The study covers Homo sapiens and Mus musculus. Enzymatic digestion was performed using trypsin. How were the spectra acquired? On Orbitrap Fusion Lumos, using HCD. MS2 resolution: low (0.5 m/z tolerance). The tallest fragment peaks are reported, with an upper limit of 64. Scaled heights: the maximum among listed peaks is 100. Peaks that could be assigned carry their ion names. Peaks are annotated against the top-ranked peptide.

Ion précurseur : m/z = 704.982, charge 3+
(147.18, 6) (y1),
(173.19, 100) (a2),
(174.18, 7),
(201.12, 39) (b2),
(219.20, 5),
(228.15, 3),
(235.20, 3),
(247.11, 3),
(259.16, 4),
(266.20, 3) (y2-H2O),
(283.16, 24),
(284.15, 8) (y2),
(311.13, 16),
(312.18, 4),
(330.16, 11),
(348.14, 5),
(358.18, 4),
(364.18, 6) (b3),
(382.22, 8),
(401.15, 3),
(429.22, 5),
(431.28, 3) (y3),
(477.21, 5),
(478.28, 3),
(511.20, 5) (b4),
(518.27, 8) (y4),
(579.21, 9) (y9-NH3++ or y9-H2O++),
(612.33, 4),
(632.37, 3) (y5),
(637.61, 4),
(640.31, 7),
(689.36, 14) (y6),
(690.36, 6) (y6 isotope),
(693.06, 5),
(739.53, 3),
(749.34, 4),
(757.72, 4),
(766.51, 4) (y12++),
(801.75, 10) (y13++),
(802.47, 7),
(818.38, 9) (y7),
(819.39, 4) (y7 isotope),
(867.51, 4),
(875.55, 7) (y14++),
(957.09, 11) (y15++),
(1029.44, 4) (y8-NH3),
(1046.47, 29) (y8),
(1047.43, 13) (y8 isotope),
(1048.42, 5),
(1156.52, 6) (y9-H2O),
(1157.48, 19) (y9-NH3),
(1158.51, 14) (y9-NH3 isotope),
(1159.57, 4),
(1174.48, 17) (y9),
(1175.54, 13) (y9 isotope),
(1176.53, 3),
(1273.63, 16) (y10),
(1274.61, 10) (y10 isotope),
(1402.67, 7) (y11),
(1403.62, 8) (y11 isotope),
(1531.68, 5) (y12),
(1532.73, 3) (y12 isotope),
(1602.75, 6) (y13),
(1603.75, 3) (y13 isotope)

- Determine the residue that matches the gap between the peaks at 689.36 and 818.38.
  The spacing comes out at 129.02. That corresponds to glutamate (E), residue mass 129.04.

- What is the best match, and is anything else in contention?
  {"TVYFAEEVQC(nem)EGNSFHK": "confident"}

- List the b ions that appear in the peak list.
  b2, b3 and b4.

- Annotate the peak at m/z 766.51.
  The annotation at m/z 766.51 is y12++, which stands for the last 12 residues (EEVQCEGNSFHK), charge 2+.

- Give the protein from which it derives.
  Cysteine and glycine-rich protein 1 (CSRP1, P21291, Homo sapiens), residues 16 to 32; number of other genes with the same peptide: 1.